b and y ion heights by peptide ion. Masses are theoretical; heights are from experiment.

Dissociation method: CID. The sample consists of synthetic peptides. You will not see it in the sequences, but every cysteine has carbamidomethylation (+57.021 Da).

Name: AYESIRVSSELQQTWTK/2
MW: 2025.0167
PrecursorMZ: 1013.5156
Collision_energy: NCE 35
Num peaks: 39
434.240 35 y3
451.182 4 b4
453.738 2 b8++
517.269 7 y8++
535.287 31 y4
561.775 4 b10++
564.266 4 b5
618.317 2 b11++
663.346 16 y5
682.346 4 b12++
720.367 40 b6
731.886 7 y12++
746.376 9 b13++
788.428 22 y13++
791.405 33 y6
796.899 11 b14++
819.436 35 b7
831.944 84 y14++
889.939 5 b15++
896.465 25 y15++
904.489 51 y7
906.468 53 b8
940.463 31 b16++
977.997 27 y16++
993.500 29 b9
1033.531 11 y8
1120.563 24 y9
1122.543 87 b10
1207.595 47 y10
1235.627 78 b11
1306.664 18 y11
1363.685 100 b12
1462.765 11 y12
1491.744 75 b13
1575.849 16 y13
1592.792 64 b14
1662.881 4 y14
1778.871 45 b15
1879.918 16 b16

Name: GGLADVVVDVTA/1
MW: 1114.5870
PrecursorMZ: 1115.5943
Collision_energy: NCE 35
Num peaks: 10
414.198 1 b5
504.266 1 y5
513.267 2 b6
612.335 18 b7
711.404 9 b8
826.430 22 b9
888.467 1 y9
925.499 100 b10
1001.551 2 y10
1026.547 72 b11

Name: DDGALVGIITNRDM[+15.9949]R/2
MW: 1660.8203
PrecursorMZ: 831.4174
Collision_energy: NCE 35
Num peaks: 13
288.083 1 b3
322.154 22 y2
359.120 1 b4
472.204 2 b5
571.272 1 b6
628.294 1 b7
707.325 5 y5
716.390 92 y13++
773.904 47 y14++
1091.563 1 y9
1225.654 10 b12
1340.680 100 b13
1487.716 1 b14

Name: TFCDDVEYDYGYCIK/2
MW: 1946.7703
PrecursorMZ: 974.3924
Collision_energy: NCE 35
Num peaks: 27
409.154 2 b3
420.228 15 y3
524.181 3 b4
583.291 11 y4
639.208 11 b5
640.312 37 y5
712.806 3 y11++
738.276 17 b6
770.319 1 y12++
803.376 36 y6
850.334 51 y13++
867.319 22 b7
918.403 43 y7
923.869 4 y14++
1030.382 12 b8
1081.466 85 y8
1145.409 18 b9
1210.509 100 y9
1308.473 18 b10
1309.577 26 y10
1365.494 9 b11
1424.604 12 y11
1528.557 13 b12
1539.631 15 y12
1688.588 3 b13
1699.661 8 y13
1801.672 6 b14

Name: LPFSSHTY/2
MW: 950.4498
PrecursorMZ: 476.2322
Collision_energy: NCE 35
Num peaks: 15
182.081 8 y1
211.144 8 b2
283.129 8 y2
335.171 2 b6++
358.213 3 b3
371.164 8 y6++
385.695 16 b7++
420.188 100 y3
445.245 2 b4
507.220 3 y4
594.252 11 y5
669.336 9 b6
741.320 27 y6
770.383 10 b7
838.373 10 y7

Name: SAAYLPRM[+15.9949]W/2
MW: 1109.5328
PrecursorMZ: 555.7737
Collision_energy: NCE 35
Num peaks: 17
205.097 2 y1
230.114 8 b3
352.133 1 y2
359.689 3 y5++
393.177 14 b4
441.221 3 y6++
453.729 3 b8++
476.739 25 y7++
506.261 41 b5
508.234 3 y3
512.258 1 y8++
605.286 100 y4
718.370 35 y5
759.415 2 b7
881.434 13 y6
906.450 3 b8
952.471 7 y7